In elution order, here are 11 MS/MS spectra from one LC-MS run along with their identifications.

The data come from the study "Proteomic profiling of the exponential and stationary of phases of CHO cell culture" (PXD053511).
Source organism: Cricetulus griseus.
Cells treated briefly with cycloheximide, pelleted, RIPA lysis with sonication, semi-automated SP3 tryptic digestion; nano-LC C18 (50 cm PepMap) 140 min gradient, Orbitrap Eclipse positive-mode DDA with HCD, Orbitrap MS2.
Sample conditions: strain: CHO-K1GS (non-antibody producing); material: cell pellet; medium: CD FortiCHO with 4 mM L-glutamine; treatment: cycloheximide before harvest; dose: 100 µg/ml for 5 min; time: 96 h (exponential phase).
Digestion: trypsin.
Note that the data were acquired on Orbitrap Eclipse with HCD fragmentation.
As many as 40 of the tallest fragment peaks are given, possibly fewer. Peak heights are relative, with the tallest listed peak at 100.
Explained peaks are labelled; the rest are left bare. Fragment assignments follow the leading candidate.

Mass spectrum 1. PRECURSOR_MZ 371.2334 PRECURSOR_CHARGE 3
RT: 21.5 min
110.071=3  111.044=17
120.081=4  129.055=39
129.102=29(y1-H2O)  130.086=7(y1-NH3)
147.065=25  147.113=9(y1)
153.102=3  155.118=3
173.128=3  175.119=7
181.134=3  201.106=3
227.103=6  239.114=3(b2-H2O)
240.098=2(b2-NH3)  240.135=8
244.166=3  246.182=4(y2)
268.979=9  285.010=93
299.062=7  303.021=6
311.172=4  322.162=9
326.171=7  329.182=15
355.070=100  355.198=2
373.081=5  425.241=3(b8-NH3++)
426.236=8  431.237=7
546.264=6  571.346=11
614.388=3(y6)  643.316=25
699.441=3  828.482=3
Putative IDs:
#1 QQIKPAVTVK	probable
Elemental formula: C50H90N14O14; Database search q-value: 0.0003; Species: Cricetulus griseus
Looks chimeric with: KEAPPMEKPEVVK, 4+, precursor 371.21. Ions: b3 329.182, b4 426.236, y5 571.346, y6 699.441, y7 828.482

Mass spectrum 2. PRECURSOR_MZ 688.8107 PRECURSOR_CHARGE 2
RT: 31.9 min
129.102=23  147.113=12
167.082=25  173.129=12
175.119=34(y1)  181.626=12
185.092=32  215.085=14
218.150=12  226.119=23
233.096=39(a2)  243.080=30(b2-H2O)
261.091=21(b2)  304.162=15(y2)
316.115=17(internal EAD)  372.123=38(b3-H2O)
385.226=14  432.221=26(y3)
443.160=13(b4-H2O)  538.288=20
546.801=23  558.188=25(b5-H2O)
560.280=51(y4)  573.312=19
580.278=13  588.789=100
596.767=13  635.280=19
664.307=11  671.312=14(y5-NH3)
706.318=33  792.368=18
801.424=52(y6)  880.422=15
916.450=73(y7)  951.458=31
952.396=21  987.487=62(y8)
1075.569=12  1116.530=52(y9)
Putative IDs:
#1 EMEADLQQQER	confident
Elemental formula: C54H89N17O23S; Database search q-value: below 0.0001

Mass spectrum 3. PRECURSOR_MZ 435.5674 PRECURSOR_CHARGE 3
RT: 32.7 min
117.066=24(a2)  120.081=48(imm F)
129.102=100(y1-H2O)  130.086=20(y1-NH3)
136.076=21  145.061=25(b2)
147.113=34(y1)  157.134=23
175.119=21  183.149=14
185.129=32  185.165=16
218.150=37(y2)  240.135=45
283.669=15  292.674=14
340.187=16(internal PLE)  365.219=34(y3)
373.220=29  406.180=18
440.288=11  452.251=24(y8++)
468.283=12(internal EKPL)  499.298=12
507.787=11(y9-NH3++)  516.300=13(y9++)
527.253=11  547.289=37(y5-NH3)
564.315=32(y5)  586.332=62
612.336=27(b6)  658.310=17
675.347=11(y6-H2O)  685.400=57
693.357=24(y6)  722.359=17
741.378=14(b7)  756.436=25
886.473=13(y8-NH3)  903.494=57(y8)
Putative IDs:
#1 GSEKPLEQAFAK	confident
Elemental formula: C58H93N15O19; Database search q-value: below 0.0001
Looks chimeric with: LAVSQVPR, 2+, precursor 435.26. Ions: y1 175.119, b2 185.129, y4 499.298, y5 586.332, y6 685.400, y7 756.436

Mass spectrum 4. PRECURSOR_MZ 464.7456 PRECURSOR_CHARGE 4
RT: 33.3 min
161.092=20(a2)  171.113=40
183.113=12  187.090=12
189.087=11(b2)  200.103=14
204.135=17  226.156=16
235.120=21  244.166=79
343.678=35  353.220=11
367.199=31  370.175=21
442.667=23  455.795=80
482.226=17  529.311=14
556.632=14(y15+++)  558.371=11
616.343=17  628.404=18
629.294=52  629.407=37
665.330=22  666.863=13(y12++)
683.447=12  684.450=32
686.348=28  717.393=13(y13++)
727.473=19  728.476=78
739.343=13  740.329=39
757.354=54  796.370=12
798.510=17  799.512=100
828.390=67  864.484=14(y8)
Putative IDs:
#1 TSPHTPNEKFEGATVLK	probable
Elemental formula: C82H130N22O27; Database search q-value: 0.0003; Species: Cricetulus griseus
Looks chimeric with: VAQFDYGK, 2+, precursor 464.23. Ions: b2 171.113, y2 204.135, y3 367.199, y4 482.226, y5 629.294, y6 757.354, y7 828.390

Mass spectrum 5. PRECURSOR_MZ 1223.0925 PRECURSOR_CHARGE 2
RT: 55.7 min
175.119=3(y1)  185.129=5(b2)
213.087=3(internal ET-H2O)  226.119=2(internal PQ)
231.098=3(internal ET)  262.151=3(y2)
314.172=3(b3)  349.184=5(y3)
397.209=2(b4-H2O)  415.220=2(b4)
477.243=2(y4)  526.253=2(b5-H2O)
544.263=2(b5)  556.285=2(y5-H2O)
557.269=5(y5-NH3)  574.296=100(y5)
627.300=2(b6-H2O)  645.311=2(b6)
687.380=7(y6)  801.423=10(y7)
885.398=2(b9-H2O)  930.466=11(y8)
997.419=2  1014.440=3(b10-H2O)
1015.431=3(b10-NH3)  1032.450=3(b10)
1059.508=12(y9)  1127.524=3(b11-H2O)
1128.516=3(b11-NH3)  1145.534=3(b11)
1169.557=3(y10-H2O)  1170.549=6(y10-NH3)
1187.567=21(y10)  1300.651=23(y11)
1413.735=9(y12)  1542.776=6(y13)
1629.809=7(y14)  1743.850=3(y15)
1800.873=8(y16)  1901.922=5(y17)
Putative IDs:
#1 LAETETGNSEIIQEENIPQSSR	confident
Elemental formula: C100H165N29O42; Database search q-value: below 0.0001

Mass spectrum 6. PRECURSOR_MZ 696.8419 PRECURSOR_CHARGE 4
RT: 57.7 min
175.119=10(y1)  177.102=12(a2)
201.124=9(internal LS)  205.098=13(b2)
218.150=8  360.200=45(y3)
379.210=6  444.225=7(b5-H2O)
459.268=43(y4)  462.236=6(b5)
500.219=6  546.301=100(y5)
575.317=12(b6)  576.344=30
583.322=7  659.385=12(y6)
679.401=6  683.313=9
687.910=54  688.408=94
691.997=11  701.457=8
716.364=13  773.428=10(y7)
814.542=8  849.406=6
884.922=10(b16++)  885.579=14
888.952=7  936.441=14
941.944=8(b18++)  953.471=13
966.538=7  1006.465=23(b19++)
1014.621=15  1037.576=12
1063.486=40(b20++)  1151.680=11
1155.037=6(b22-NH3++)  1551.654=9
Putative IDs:
#1 GFVSALPDKLNHEC(cam)AEGGENLSVGQR	probable
Elemental formula: C117H186N36O41S; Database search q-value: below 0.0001

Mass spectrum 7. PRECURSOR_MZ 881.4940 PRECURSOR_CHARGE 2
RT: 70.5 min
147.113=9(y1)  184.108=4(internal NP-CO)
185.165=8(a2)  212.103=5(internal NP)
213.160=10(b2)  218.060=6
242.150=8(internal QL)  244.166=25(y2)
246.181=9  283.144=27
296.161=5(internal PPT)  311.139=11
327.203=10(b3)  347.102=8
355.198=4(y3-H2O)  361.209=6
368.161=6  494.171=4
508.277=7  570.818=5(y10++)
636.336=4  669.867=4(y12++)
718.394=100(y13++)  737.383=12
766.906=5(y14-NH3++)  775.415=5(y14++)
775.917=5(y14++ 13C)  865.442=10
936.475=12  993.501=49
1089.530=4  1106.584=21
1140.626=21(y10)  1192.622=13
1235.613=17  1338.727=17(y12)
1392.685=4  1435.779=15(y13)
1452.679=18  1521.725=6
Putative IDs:
#1 LVNPPTPSQLQTLEPK	probable
Elemental formula: C79H132N20O25; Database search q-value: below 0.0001

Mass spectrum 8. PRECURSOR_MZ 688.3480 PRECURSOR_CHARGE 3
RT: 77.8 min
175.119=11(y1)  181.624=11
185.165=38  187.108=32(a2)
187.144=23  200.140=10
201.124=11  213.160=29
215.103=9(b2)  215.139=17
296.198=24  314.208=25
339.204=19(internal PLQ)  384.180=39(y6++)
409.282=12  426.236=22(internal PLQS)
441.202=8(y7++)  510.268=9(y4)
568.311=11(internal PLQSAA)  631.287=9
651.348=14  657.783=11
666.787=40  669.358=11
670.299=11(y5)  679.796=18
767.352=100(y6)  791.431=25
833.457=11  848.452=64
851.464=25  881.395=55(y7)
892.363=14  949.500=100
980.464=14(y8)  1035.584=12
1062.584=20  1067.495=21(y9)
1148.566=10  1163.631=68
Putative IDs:
#1 DVPLQSAATLSVNPC(cam)TAYR	probable
Elemental formula: C88H143N25O30S; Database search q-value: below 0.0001; Species: Cricetulus griseus
Looks chimeric with: IVTITGPTDAIFK, 2+, precursor 688.40. Ions: b2 213.160, b3 314.208, y7 791.431, y8 848.452, y9 949.500, y10 1062.584, y11 1163.631

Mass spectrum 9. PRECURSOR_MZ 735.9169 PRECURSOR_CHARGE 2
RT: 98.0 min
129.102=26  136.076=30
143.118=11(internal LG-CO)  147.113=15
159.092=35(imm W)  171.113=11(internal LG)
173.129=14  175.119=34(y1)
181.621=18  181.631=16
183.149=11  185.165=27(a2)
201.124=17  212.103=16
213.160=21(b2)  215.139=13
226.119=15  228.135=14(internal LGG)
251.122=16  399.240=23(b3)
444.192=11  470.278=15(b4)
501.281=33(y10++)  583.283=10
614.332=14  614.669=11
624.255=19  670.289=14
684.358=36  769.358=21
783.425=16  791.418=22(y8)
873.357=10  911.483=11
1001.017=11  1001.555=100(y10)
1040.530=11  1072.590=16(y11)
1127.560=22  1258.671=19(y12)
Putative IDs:
#1 VIWAPLGGGIFGQR	probable
Elemental formula: C70H107N19O16; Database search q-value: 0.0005
Looks chimeric with: LVPNMTPEVVSEQVSSYLSK, 3+, precursor 736.38. Ions: y1 147.113, y6 684.358, y7 783.425, y8 911.483, y9 1040.530, y10 1127.560

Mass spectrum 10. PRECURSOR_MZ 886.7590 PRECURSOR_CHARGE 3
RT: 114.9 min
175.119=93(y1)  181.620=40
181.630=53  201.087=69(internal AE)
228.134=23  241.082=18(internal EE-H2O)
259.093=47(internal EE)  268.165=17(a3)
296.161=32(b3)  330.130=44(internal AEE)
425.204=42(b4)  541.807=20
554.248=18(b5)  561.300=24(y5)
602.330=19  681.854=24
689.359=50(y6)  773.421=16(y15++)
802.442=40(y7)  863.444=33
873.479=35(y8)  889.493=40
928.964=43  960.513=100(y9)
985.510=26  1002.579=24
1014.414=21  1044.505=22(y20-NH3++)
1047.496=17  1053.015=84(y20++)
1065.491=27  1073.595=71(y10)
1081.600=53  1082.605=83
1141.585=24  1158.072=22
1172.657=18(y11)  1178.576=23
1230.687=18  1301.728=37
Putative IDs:
#1 (pyro)-QLAEEPMDTDQGSTVLSAIQSEVAR	confident
Elemental formula: C110H180N30O44S; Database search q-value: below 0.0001; Species: Cricetulus griseus

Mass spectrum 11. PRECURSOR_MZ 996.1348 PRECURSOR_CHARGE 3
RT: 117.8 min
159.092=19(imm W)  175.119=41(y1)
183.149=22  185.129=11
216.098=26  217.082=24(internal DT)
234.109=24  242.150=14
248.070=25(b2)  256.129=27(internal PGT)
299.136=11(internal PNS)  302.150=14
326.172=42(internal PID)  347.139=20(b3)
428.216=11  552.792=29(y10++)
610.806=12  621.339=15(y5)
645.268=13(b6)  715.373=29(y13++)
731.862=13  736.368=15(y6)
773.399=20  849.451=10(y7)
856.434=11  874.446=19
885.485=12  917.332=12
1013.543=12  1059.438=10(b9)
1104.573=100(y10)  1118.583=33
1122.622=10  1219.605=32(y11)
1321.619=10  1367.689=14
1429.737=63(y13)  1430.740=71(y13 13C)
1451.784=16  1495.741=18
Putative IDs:
#1 SC(cam)VPNSPMWYSTFPIDPGTLDTMLTR	probable
Elemental formula: C132H200N32O41S3; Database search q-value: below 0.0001